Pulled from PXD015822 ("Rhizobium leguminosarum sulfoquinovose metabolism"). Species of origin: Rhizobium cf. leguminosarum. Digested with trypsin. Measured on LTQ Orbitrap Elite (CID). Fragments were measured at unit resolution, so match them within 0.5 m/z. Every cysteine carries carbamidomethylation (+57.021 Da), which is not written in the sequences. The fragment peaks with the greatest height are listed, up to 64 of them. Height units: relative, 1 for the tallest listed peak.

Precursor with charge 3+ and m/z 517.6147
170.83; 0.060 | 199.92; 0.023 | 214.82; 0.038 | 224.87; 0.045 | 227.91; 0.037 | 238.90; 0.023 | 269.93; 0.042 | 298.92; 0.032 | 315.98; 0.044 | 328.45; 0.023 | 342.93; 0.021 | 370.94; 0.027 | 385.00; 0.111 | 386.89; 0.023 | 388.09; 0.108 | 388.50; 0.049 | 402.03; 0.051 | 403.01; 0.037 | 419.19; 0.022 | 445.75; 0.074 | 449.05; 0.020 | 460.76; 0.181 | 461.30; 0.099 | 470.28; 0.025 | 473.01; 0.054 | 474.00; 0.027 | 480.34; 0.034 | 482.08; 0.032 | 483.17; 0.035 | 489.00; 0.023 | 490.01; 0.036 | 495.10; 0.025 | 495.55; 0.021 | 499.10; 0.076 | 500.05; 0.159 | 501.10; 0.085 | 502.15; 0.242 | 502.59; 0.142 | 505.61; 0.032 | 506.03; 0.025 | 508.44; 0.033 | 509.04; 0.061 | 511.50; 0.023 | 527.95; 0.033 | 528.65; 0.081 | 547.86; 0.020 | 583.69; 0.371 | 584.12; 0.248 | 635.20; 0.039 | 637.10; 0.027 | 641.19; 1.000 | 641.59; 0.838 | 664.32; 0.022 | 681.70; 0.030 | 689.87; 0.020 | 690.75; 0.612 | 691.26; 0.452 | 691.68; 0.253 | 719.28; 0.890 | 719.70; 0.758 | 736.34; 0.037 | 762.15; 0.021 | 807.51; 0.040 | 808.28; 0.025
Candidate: LGVDYIDIYRPAR, high
PTMs: none
Chemical formula: C71H111N19O20
Precursor error: -1.9 ppm
Precursor neutral mass: 1549.822 Da
Order taken from the database: I6-D7, I8-Y9, P11-R13
Peak assignments:
170.83; 0.060 "b2" | 199.92; 0.023 "?" | 214.82; 0.038 "?" | 224.87; 0.045 "?" | 227.91; 0.037 "?" | 238.90; 0.023 "?" | 269.93; 0.042 "b3" | 298.92; 0.032 "?" | 315.98; 0.044 "?" | 328.45; 0.023 "?" | 342.93; 0.021 "y3" | 370.94; 0.027 "?" | 385.00; 0.111 "b4" | 386.89; 0.023 "?" | 388.09; 0.108 "y6++" | 388.50; 0.049 "?" | 402.03; 0.051 "?" | 403.01; 0.037 "?" | 419.19; 0.022 "?" | 445.75; 0.074 "?" | 449.05; 0.020 "?" | 460.76; 0.181 "y11+++" | 461.30; 0.099 "?" | 470.28; 0.025 "?" | 473.01; 0.054 "?" | 474.00; 0.027 "?" | 480.34; 0.034 "?" | 482.08; 0.032 "?" | 483.17; 0.035 "?" | 489.00; 0.023 "?" | 490.01; 0.036 "?" | 495.10; 0.025 "?" | 495.55; 0.021 "?" | 499.10; 0.076 "y4" | 500.05; 0.159 "?" | 501.10; 0.085 "?" | 502.15; 0.242 "y8++" | 502.59; 0.142 "?" | 505.61; 0.032 "?" | 506.03; 0.025 "?" | 508.44; 0.033 "?" | 509.04; 0.061 "?" | 511.50; 0.023 "?" | 527.95; 0.033 "?" | 528.65; 0.081 "?" | 547.86; 0.020 "?" | 583.69; 0.371 "y9++" | 584.12; 0.248 "?" | 635.20; 0.039 "?" | 637.10; 0.027 "?" | 641.19; 1.000 "y10++" | 641.59; 0.838 "?" | 664.32; 0.022 "?" | 681.70; 0.030 "?" | 689.87; 0.020 "?" | 690.75; 0.612 "y11++" | 691.26; 0.452 "?" | 691.68; 0.253 "?" | 719.28; 0.890 "y12++" | 719.70; 0.758 "?" | 736.34; 0.037 "?" | 762.15; 0.021 "?" | 807.51; 0.040 "?" | 808.28; 0.025 "?"